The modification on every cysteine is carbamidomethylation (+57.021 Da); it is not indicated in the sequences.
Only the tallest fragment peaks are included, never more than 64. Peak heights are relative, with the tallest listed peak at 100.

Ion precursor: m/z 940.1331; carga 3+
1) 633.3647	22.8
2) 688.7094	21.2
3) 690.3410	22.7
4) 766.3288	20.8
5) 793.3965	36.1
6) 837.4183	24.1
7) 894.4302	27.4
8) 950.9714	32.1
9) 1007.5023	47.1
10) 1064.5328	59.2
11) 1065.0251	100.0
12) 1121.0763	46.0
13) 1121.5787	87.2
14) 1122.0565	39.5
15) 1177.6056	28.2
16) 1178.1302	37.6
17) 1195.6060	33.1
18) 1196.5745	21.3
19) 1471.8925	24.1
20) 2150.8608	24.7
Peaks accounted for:
ion	m/z
y11	1195.61
y15^2	793.40
y17^2	894.43
y18^2	950.97
y19^2	1007.50
y20^2	1064.53
y21^2	1121.08
y22^2	1177.61
b7	690.34
y20^2+i	1065.03
y21^2+i	1121.58
Best hit: DGSGFLINLIDSPGHVDFSSEVTAALR as its M+1 isotope (prob. 0.55); or DGSGFLIN(+0.98)LIDSPGHVDFSSEVTAALR (prob. 0.30)

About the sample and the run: The sample was taken from Cricetulus griseus. Sample conditions: strain: CHO-K1 (monoclonal antibody producing); material: cells; medium: SFM-II; treatment: temperature shift to 31 °C. The peptides result from digestion with trypsin. Fragmentation was carried out by HCD, with Orbitrap Eclipse as the instrument.